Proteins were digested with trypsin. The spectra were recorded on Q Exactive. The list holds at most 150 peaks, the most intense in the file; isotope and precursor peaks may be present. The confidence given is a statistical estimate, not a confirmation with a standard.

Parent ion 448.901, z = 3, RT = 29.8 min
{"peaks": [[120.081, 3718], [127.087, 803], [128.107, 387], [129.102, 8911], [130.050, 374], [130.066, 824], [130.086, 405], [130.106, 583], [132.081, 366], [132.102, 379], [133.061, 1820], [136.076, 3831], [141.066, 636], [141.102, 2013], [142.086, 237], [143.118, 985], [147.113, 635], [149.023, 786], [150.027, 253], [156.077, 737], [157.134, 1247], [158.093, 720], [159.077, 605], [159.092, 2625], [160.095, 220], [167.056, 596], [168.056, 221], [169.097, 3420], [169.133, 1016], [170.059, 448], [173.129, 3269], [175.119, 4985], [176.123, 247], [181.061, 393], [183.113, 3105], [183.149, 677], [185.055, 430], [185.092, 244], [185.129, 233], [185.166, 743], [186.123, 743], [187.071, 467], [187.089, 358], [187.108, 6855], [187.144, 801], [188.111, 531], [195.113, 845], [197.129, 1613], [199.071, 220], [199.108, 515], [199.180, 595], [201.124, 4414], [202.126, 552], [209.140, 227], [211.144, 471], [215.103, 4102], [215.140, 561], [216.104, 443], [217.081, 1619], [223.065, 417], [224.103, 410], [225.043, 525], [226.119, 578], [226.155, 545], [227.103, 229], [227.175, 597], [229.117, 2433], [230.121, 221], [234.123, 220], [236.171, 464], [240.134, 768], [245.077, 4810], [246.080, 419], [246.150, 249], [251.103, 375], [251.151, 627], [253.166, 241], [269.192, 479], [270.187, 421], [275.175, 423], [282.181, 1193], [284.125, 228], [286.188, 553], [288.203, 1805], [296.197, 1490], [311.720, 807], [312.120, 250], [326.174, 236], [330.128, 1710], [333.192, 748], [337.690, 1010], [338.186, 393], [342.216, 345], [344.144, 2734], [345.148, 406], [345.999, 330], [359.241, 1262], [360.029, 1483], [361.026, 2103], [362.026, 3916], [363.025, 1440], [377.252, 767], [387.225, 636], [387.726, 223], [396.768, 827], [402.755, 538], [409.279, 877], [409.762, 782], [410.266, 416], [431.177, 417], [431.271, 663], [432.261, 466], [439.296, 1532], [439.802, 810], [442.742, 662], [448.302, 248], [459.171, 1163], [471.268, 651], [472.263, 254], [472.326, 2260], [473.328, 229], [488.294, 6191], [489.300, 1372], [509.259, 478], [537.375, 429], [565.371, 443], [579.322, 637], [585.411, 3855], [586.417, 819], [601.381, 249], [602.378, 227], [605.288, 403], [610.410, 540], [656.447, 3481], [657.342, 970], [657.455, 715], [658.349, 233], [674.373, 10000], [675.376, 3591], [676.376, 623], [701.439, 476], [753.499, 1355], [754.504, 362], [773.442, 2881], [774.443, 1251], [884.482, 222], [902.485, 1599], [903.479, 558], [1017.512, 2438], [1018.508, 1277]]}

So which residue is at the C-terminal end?
Arginine [R].

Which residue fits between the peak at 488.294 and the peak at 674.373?
They sit 186.079 apart, and that matches tryptophan (W) (residue mass 186.079).

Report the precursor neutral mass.
1343.681 Da, from (m/z − 1.00728) × 3.

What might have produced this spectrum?
LDVDEVWGQKR
Posterior probability: 0.99
Could also be: -

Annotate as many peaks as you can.
y1 175.119 | y3 431.271 | y4 488.294 | y5 674.373 | y5^2 337.690 | y6 773.442 | y6^2 387.225 | y7 902.485 | y8 1017.512 | y8^2 509.259 | b2 229.117 | y1-17 158.093 | y2-17 286.188 | y4-17 471.268 | y5-17 657.342 | y7-18 884.482 | y7-18^2 442.742 | a2 201.124 | int DVD 330.128 | int VDE 344.144 | int DVDE 459.171 | imm(W) 159.092 | imm(W) M+1 160.095 | y1 M+1 176.123 | a2 M+1 202.126 | b2 M+1 230.121 | int VDE M+1 345.148 | y6^2 M+1 387.726 | y4 M+1 489.300 | y5-17 M+1 658.349 | y5 M+1 675.376 | y5 M+2 676.376 | y6 M+1 774.443 | y8 M+1 1018.508